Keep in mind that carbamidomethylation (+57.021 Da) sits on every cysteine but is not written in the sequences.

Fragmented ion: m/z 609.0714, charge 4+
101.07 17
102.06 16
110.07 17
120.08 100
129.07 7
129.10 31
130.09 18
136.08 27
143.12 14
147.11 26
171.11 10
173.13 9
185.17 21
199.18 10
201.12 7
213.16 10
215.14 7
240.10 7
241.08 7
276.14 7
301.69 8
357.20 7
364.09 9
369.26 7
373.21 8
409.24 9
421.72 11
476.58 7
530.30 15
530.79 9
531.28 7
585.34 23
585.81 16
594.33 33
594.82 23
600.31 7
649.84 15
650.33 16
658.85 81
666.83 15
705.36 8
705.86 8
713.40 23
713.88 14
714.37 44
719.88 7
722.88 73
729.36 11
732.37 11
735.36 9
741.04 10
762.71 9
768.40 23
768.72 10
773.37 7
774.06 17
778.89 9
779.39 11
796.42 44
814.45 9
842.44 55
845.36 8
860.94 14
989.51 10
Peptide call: IVRSEQEFQEQLESARREAK, 99%
Elemental formula: C102H169N33O36; Monoisotopic mass: 2432.2408 Da; Error: +6.4 ppm; Intensity explained: 69%; From protein: Methylcrotonoyl-CoA carboxylase subunit alpha, mitochondrial (MCCC1, Q96RQ3); Position in protein: 217-236; Organism: Homo sapiens; Neutral mass: 2432.256 Da
Fragment annotation:
- 101.07: imm. Q
- 102.06: imm. E
- 120.08: imm. F
- 129.10: y1-H2O
- 130.09: y1-NH3
- 147.11: y1
- 185.17: a2
- 201.12: y2-NH3
- 213.16: b2
- 276.14: internal FQ
- 357.20: b6^2+
- 369.26: b3
- 409.24: y7^2+
- 421.72: b7^2+
- 530.30: y9^2+
- 531.28: y13^3+
- 585.34: b5
- 585.81: y10-NH3^2+
- 594.33: y10^2+
- 649.84: y11-H2O^2+
- 658.85: y11^2+
- 713.40: b6
- 713.88: y12-H2O^2+
- 714.37: y12-NH3^2+
- 722.88: y12^2+
- 741.04: y18^3+
- 774.06: y19^3+
- 796.42: y13^2+
- 842.44: b7
- 860.94: y14^2+
- 989.51: b8

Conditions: Material from Homo sapiens was analysed. Conditions of this sample: method: Q Exactive, LC-MS/MS. Protein cleavage by trypsin. Tandem mass spectra were obtained by HCD.